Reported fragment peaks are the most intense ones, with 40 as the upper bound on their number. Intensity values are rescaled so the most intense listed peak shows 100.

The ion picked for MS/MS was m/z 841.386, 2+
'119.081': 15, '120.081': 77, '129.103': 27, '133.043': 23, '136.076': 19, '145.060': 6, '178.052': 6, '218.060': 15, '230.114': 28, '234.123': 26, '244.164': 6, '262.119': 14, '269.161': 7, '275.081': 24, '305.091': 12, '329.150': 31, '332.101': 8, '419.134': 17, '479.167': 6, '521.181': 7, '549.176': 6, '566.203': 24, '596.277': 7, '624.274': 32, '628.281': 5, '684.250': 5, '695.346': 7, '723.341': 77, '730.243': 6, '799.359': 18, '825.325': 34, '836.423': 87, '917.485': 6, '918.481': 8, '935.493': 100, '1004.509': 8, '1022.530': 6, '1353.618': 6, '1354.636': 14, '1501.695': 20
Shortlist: {"TQEQHVLVSGC[+57.0215]NFY": "almost certain"}
Mods: carbamidomethylation on C11 | Theoretical neutral mass: 1680.7566 Da | Bonds covered: 7 of 13 | Species: Nematostella vectensis | Order not fixed by the main ion series: T1-Q2, E3-H5, G10-N12, F13-Y14
Labelled peaks:
| m/z | ion |
|---|---|
| 120.081 | immonium F |
| 133.043 | immonium C(cam) |
| 136.076 | immonium Y |
| 145.060 | int SG |
| 218.060 | int GC[+57.0215] |
| 230.114 | b2 |
| 234.123 | int NF-CO |
| 262.119 | int NF |
| 275.081 | int C[+57.0215]N |
| 305.091 | int SGC[+57.0215] |
| 329.150 | y2 |
| 332.101 | int GC[+57.0215]N |
| 419.134 | int SGC[+57.0215]N |
| 479.167 | int GC[+57.0215]NF |
| 596.277 | a5 |
| 624.274 | b5 |
| 695.346 | a6 |
| 723.341 | b6 |
| 730.243 | y6-NH3 |
| 836.423 | b7 |
| 917.485 | b8-H2O |
| 935.493 | b8 |
| 1004.509 | b9-H2O |
| 1022.530 | b9 |
| 1353.618 | b12 |

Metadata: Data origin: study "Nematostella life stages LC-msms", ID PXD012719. Sample origin: Nematostella vectensis. The proteins were cleaved with trypsin. Spectra were acquired on Q Exactive. Processing: isotope clusters collapsed and converted to charge 1; other peaks left as measured.